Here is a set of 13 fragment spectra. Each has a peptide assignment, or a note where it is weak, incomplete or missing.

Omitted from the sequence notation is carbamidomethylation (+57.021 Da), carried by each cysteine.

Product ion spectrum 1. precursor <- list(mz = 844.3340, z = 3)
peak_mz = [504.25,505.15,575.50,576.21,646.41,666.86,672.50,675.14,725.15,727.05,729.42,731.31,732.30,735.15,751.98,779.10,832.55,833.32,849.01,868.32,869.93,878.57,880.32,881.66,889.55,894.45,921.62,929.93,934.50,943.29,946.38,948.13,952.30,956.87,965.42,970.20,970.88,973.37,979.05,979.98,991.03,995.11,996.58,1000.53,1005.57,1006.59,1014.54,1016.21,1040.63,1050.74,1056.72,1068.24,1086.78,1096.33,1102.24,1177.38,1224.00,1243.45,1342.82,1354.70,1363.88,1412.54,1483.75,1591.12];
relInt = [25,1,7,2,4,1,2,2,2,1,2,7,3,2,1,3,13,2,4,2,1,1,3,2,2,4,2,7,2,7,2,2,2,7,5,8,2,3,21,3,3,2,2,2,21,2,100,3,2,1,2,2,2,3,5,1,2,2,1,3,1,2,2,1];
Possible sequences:
* QGAAADT[Phospho]GGTASDGNGDDDEAAPLM[Oxidation]K - 40%
* QGAAADTGGT[Phospho]ASDGNGDDDEAAPLM[Oxidation]K - 35%
* QGAAADTGGTAS[Phospho]DGNGDDDEAAPLM[Oxidation]K - 15%
The fragments leave the site open.
Precursor neutral mass: 2529.980 Da
Annotation, taking the likeliest candidate: y4 = 504.25, y5 = 575.50, y9 = 1005.57, y13 2+ = 675.14, b15 = 1354.70, b21 2+ = 979.05, b22 2+ = 1014.54, y20-H2O 2+ = 1000.53, b20-H3PO4 2+ = 894.45, b20-H2O 2+ = 934.50, b21-H3PO4 2+ = 929.93, b22-H3PO4 2+ = 965.42, y4 isotope = 505.15, y9 isotope = 1006.59

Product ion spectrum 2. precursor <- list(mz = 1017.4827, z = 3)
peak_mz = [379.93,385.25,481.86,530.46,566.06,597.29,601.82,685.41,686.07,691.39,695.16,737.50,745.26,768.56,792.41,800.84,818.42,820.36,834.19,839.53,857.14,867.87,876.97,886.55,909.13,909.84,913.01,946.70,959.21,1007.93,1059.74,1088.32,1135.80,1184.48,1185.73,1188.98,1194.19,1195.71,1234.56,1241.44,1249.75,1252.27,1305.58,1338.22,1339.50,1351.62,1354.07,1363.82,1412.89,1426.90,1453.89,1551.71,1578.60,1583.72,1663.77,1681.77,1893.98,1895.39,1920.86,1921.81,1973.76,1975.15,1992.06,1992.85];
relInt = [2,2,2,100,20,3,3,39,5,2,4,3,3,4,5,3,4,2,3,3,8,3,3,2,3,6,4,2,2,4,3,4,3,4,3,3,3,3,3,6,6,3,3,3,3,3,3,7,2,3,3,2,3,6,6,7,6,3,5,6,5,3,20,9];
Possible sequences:
* ILVEEVS[Phospho]DDEEGGTQPAAAPPPRPEPAAK - 85%
Bonds covered: 7 of 28
Precursor neutral mass: 3049.426 Da
Annotation: y7 = 768.56, y9 2+ = 481.86, y10 = 1059.74, y10 2+ = 530.46, y14 2+ = 685.41, y18 2+ = 857.14, y27 2+ = 1412.89, b15 = 1681.77, b18 = 1920.86, b19 = 1992.06, y23-H3PO4 2+ = 1135.80, y25-H3PO4 2+ = 1249.75, b15-H3PO4 = 1583.72, b15-H2O = 1663.77, b15-H3PO4 2+ = 792.41, b19-H3PO4 = 1893.98, y11 2+ or y18-H2O 3+ = 566.06, b18 isotope = 1921.81

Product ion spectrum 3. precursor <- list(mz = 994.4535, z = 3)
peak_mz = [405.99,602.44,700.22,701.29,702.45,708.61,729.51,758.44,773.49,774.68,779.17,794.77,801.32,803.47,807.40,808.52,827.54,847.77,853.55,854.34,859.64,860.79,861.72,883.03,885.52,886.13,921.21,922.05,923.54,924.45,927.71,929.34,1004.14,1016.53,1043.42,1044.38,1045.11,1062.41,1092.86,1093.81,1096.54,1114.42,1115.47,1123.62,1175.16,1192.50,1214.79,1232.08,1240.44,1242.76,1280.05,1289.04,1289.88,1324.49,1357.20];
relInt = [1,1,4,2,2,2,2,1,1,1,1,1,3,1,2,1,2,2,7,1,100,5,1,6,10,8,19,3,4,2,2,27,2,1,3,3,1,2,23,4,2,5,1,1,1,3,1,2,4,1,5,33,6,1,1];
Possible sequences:
* SAS[Phospho]PPPT[Phospho]PFVAPSAVNQDVVSAFEAAHK - 45%
* S[Phospho]AS[Phospho]PPPTPFVAPSAVNQDVVSAFEAAHK - 30%
* S[Phospho]ASPPPT[Phospho]PFVAPSAVNQDVVSAFEAAHK - 10%
The fragments leave the site open.
Precursor neutral mass: 2980.339 Da
Annotation, taking the likeliest candidate: y17 2+ = 885.52, y18 2+ = 921.21, y20 2+ = 1044.38, y21 2+ = 1092.86, b7-H3PO4 = 700.22, b10-H3PO4 = 1043.42, b11-H3PO4 = 1114.42, b11-H3PO4 isotope = 1115.47

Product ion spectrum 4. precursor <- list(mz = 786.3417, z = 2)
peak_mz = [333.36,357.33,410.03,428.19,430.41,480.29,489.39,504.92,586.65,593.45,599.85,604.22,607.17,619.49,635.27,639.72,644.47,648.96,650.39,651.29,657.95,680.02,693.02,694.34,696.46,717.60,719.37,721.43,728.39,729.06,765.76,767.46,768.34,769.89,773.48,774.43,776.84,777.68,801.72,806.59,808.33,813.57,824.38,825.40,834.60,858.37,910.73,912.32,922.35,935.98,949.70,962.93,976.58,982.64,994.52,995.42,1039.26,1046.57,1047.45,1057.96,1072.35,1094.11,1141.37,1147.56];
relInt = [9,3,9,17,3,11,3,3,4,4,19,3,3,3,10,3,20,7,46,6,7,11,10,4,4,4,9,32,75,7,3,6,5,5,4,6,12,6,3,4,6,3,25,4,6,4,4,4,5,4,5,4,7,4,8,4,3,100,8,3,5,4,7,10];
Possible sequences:
* DAAS[Phospho]TPDLAGLM[Oxidation]TGR - 90%
* DAAST[Phospho]PDLAGLM[Oxidation]TGR - 10%
The fragments leave the site open.
Bonds covered: 8 of 14
Precursor neutral mass: 1570.669 Da
Annotation, taking the likeliest candidate: y3 = 333.36, y4 = 480.29, y5 = 593.45, y6 = 650.39, y7 = 721.43, y8 = 834.60, y10 = 1046.57, y11 = 1147.56, b9 = 922.35, y13-H3PO4 2+ = 644.47, y14-H3PO4 2+ = 680.02, b5-H3PO4 = 428.19, b9-H3PO4 = 824.38, b11-H3PO4 = 994.52, y6 isotope = 651.29, b9-H3PO4 isotope = 825.40, b11-H3PO4 isotope = 995.42, y10 isotope = 1047.45

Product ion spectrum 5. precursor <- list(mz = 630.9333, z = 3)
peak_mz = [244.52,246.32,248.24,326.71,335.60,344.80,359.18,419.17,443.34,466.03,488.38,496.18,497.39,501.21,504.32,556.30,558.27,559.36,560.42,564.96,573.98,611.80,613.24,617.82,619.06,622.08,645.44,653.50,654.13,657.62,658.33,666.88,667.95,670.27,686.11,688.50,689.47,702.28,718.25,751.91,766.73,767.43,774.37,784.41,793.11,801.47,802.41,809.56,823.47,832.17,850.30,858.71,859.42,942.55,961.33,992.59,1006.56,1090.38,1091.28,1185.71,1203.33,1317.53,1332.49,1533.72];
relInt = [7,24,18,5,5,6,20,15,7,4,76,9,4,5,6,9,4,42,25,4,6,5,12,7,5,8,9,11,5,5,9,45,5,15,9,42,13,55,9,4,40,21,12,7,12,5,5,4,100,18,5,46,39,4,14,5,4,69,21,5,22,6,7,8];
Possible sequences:
* DLSAMS[Phospho]M[Oxidation]EELEAELAR - 35%
* DLSAM[Oxidation]S[Phospho]MEELEAELAR - 35%
* DLS[Phospho]AMSM[Oxidation]EELEAELAR - 25%
The fragments leave the site open.
Precursor neutral mass: 1889.778 Da
Annotation, taking the likeliest candidate: y2 = 246.32, y3 = 359.18, y4 = 488.38, y5 = 559.36, y6 = 688.50, y6 2+ = 344.80, y7 = 801.47, y8 2+ = 466.03, b8 = 961.33, b9 = 1090.38, b10 = 1203.33, b11 = 1332.49, b11 2+ = 666.88, b12 2+ = 702.28, b13 2+ = 766.73, b14 2+ = 823.47, b15 2+ = 858.71, y6-H2O = 670.27, y7-NH3 = 784.41, b9-H3PO4 = 992.59, b11-H3PO4 2+ = 617.82, b12-H3PO4 2+ = 653.50, b13-H3PO4 2+ = 718.25, b14-H3PO4 2+ = 774.37, y14 2+ or b7 = 832.17, y6 isotope = 689.47, b9 isotope = 1091.28

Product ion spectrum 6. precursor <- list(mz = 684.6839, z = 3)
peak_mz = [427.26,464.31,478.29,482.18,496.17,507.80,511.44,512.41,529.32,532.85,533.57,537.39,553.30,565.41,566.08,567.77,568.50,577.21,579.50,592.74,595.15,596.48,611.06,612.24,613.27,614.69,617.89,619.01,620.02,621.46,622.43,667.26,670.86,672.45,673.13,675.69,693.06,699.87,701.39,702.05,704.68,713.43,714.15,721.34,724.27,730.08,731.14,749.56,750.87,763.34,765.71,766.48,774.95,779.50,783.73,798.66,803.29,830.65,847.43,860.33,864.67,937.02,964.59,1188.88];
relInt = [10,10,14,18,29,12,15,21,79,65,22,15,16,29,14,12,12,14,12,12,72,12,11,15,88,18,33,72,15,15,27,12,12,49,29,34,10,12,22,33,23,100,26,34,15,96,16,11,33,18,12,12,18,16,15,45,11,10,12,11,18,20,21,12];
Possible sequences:
* LSSAHGPLRPTAPAS[Phospho]PSLGR - 90%
Bonds covered: 6 of 19
Precursor neutral mass: 2051.030 Da
Annotation: y5 = 529.32, y13 2+ = 702.05, y14 2+ = 750.87, b5 = 496.17, b6 = 553.30, b8 = 763.34, b12 2+ = 595.15, y12-H3PO4 2+ = 596.48, y15-H3PO4 2+ = 730.08, y16-H3PO4 2+ = 798.66, b5-H2O = 478.29, b15-H3PO4 2+ = 713.43, y16 2+ or y8-NH3 = 847.43

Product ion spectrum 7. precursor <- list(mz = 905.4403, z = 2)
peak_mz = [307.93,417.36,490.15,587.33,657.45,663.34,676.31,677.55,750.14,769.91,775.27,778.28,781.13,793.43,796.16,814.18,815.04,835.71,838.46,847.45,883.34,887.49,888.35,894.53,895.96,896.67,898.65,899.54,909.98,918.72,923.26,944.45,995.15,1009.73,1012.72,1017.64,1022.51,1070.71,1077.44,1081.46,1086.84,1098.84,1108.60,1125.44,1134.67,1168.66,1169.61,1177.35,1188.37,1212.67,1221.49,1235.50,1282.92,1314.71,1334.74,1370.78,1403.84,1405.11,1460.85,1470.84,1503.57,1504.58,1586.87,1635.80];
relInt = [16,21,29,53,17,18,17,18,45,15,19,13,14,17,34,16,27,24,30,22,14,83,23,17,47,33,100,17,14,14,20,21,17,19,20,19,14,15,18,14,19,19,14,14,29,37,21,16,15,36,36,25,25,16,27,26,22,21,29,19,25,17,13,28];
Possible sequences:
* S[Phospho]GSGAGTGGSLPTLGLEIR - 85%
* SGS[Phospho]GAGTGGSLPTLGLEIR - 10%
The fragments leave the site open.
Bonds covered: 9 of 18
Precursor neutral mass: 1808.866 Da
Annotation, taking the likeliest candidate: y3 = 417.36, y5 = 587.33, y8 = 898.65, y12 = 1212.67, y13 2+ = 657.45, y14 = 1370.78, y16 2+ = 750.14, y17 2+ = 793.43, b18 = 1635.80, precursor-H2O 2+ = 895.96, y8 isotope = 899.54

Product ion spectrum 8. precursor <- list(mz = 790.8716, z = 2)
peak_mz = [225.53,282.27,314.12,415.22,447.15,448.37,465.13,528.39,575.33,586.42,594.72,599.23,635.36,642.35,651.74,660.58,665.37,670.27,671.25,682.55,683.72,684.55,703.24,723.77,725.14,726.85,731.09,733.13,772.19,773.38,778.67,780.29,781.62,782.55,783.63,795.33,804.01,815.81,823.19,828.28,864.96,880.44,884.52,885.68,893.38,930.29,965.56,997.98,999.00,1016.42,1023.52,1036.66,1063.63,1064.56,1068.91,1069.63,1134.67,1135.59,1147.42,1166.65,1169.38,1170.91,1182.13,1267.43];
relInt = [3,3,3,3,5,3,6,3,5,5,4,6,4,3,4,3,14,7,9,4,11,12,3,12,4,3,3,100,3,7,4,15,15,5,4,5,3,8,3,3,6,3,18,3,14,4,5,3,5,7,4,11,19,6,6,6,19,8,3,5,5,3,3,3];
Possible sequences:
* FGLEAGLLT[Phospho]ALTS[Phospho]K - 90%
* FGLEAGLLT[Phospho]ALT[Phospho]SK - 5%
The fragments leave the site open.
Bonds covered: 9 of 13
Precursor neutral mass: 1579.729 Da
Annotation, taking the likeliest candidate: y2 = 314.12, y3 = 415.22, y4 = 528.39, y5 = 599.23, y6 = 780.29, y7 = 893.38, y9 = 1063.63, y10 = 1134.67, b6 = 575.33, b11 = 1166.65, y7-H3PO4 = 795.33, y9-H3PO4 = 965.56, y10-H3PO4 = 1036.66, b7-H2O = 670.27, b9-H3PO4 = 884.52, precursor-H2O 2+ = 781.62, b9-H3PO4 isotope = 885.68, y9 isotope = 1064.56, y10 isotope = 1135.59

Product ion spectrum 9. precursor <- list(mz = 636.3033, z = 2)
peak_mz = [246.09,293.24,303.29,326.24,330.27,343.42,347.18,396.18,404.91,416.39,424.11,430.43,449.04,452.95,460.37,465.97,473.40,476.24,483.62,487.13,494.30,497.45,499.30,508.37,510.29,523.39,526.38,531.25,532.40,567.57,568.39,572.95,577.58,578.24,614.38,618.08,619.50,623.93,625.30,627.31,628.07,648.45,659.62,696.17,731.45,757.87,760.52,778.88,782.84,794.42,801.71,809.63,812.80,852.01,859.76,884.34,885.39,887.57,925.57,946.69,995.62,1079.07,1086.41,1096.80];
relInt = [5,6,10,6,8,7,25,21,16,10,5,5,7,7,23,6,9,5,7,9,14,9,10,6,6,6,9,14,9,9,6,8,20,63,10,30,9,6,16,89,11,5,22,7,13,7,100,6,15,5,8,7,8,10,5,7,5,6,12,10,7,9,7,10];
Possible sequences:
* GTS[Phospho]SVTAGALTAR - 65%
* GT[Phospho]SSVTAGALTAR - 25%
* GTSS[Phospho]VTAGALTAR - 10%
The fragments leave the site open.
Precursor neutral mass: 1270.592 Da
Annotation, taking the likeliest candidate: y2 = 246.09, y3 = 347.18, y4 = 460.37, y5 = 531.25, y7 = 659.62, y8 = 760.52, y9 = 859.76, y9 2+ = 430.43, y10 = 946.69, b3 = 326.24, b10 = 925.57, y11-H3PO4 2+ = 508.37, b5-H2O = 494.30, b9-H2O = 794.42, precursor-H2O 2+ = 627.31

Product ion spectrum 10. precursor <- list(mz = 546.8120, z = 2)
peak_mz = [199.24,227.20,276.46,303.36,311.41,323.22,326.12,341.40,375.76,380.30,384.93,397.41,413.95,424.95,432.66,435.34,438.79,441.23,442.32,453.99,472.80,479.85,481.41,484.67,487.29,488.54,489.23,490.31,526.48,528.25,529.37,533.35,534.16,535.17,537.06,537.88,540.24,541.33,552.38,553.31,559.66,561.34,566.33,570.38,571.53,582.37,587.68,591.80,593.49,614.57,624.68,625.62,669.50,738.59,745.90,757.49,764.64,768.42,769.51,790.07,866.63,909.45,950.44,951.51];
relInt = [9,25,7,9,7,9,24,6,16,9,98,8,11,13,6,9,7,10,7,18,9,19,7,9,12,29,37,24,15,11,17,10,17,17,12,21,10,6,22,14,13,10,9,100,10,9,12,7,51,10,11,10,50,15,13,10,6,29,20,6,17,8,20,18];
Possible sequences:
* LIVVT[Phospho]PSRK - 90%
* LIVVTPS[Phospho]RK - 10%
The fragments leave the site open.
Bonds covered: 4 of 8
Precursor neutral mass: 1091.609 Da
Annotation, taking the likeliest candidate: y2 = 303.36, y4 = 487.29, y7 = 866.63, b2 = 227.20, b3 = 326.12, y5-H3PO4 = 570.38, y6-H3PO4 = 669.50, y7-H3PO4 = 768.42, y8-H2O 2+ = 481.41, a2 = 199.24, precursor-H2O 2+ = 537.88, y5-H3PO4 isotope = 571.53

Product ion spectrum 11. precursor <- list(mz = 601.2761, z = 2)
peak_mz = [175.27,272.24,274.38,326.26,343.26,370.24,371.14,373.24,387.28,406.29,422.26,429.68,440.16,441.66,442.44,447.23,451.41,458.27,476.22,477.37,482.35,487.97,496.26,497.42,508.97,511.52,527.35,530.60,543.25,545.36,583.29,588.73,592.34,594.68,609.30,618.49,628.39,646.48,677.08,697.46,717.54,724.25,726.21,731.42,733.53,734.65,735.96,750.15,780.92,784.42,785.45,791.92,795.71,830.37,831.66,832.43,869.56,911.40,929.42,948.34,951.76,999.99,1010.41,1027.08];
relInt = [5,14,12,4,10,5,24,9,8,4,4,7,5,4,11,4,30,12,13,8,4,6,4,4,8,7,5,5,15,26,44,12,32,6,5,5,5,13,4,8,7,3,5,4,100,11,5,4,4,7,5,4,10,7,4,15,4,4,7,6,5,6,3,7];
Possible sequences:
* SDS[Phospho]VSTSALVR - 55%
* S[Phospho]DSVSTSALVR - 40%
The fragments leave the site open.
Precursor neutral mass: 1200.538 Da
Annotation, taking the likeliest candidate: y2 = 274.38, y3 = 387.28, y5 = 545.36, y6 = 646.48, y7 = 733.53, y8 = 832.43, y5-H2O = 527.35, y6-H2O = 628.39, y10-H3PO4 2+ = 508.97, b3-H3PO4 = 272.24, b4-H3PO4 = 371.14, b7-H2O = 726.21, b9-H3PO4 = 830.37, b10-H3PO4 = 929.42, y4 or b5-H3PO4 = 458.27, precursor-H2O 2+ = 592.34, y7 isotope = 734.65

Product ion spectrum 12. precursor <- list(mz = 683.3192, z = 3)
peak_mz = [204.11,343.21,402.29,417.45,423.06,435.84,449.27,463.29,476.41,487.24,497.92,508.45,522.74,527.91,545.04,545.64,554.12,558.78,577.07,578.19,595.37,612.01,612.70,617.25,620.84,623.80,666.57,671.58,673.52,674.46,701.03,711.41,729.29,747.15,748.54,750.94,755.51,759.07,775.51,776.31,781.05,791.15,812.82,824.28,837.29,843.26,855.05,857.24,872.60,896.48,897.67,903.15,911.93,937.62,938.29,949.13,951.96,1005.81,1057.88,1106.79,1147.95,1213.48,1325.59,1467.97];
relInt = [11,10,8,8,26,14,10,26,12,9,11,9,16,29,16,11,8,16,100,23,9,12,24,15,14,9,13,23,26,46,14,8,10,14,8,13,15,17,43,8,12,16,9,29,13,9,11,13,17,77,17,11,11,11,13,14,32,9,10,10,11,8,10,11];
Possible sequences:
* SSARPGAGPDPLS[Phospho]PQSSTQK - 99%
Bonds covered: 8 of 19
Precursor neutral mass: 2046.936 Da
Annotation: y4 = 463.29, y10 2+ = 577.07, y13 2+ = 711.41, y14 2+ = 747.15, y16 2+ = 824.28, y18 2+ = 937.62, b4 = 402.29, b10 = 896.48, b12 = 1106.79, b12 2+ = 554.12, b17 2+ = 837.29, y10-H3PO4 2+ = 527.91, b12-H2O 2+ = 545.04, b15-H3PO4 2+ = 701.03, y7 or y15 2+ = 775.51, b10 isotope = 897.67

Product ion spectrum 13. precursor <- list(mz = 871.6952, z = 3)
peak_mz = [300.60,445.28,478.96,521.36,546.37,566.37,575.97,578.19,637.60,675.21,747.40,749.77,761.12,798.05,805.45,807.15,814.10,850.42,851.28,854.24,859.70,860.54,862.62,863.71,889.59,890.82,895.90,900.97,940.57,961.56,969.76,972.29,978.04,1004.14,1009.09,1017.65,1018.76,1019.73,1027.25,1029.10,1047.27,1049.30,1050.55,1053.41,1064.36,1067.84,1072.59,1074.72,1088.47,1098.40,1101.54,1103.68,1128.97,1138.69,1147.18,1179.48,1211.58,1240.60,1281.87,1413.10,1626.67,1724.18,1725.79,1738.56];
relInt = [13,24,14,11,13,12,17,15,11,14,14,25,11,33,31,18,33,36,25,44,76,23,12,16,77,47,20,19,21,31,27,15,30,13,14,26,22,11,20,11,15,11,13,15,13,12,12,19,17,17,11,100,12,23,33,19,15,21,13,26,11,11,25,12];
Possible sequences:
* TEEDAEAS[Phospho]YQEDFEPTLGLSSSK - 45%
* TEEDAEASY[Phospho]QEDFEPTLGLSSSK - 35%
* T[Phospho]EEDAEASYQEDFEPTLGLSSSK - 10%
The fragments leave the site open.
Precursor neutral mass: 2612.064 Da
Annotation, taking the likeliest candidate: y5 = 521.36, y6 = 578.19, y9 = 889.59, y9 2+ = 445.28, b5 = 546.37, b6 = 675.21, b13 2+ = 798.05, b18 2+ = 1047.27, b19 2+ = 1103.68, b20 2+ = 1147.18, b13-H3PO4 2+ = 749.77, b14-H3PO4 = 1626.67, b14-H3PO4 2+ = 814.10, b20-H3PO4 2+ = 1098.40, b15-H3PO4 2+ or b14 2+ = 862.62, b17-H3PO4 2+ or y17 2+ = 969.76

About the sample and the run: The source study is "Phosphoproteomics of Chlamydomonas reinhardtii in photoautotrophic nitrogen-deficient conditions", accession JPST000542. The peptides come from proteins digested with trypsin. The mass spectrometer was LTQ Orbitrap. Fragments were measured at unit resolution, so match them within 0.5 m/z.